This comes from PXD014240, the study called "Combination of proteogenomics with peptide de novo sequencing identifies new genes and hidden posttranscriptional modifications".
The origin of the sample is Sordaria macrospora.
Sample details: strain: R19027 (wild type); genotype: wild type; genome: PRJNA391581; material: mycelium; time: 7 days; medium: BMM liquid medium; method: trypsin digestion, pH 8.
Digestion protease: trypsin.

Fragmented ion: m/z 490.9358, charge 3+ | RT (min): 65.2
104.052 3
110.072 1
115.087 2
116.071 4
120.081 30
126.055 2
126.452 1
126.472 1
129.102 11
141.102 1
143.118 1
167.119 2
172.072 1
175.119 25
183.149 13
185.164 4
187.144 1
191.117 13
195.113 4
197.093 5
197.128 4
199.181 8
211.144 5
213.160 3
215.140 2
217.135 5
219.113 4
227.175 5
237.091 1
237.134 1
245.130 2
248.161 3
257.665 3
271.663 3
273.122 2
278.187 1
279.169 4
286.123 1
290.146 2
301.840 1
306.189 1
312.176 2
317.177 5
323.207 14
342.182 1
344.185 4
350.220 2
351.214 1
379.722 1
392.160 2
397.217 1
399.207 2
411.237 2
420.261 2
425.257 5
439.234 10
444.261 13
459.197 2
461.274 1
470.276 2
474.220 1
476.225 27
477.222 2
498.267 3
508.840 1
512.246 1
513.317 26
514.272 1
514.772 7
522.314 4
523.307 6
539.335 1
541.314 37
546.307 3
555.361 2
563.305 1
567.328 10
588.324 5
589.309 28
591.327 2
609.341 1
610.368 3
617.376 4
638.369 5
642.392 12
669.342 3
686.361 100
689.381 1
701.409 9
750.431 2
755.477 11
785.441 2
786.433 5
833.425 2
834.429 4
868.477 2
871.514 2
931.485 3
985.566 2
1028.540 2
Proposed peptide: AFKPPPFPLWDR - 99%
Mods: none
Matched intensity: 65%
Bonds covered: 9 of 11
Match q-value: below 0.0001
From protein: Nudix hydrolase domain-containing protein (SMACR_02994, A0A8S8ZYE7)
Observed mass: 1469.786 Da
Explained peaks: 175.119 = y1, 290.146 = y2, 476.225 = y3, 589.309 = y4, 686.361 = y5, 833.425 = y6, 514.272 = y8^2, 219.113 = b2, 444.261 = b4, 541.314 = b5, 638.369 = b6, 785.441 = b7, 591.327 = b10^2, 273.122 = y2-17, 459.197 = y3-17, 669.342 = y5-17, 523.307 = b5-18, 191.117 = a2, 513.317 = a5, 610.368 = a6, 167.119 = int(PP-28), 183.149 = int(PL-28), 195.113 = int(PP), 211.144 = int(PL), 217.135 = int(PF-28), 245.130 = int(PF), 323.207 = int(KPP), 342.182 = int(PPF), 420.261 = int(KPPP), 439.234 = int(PPPF), 470.276 = int(FKPP), 120.081 = imm(F)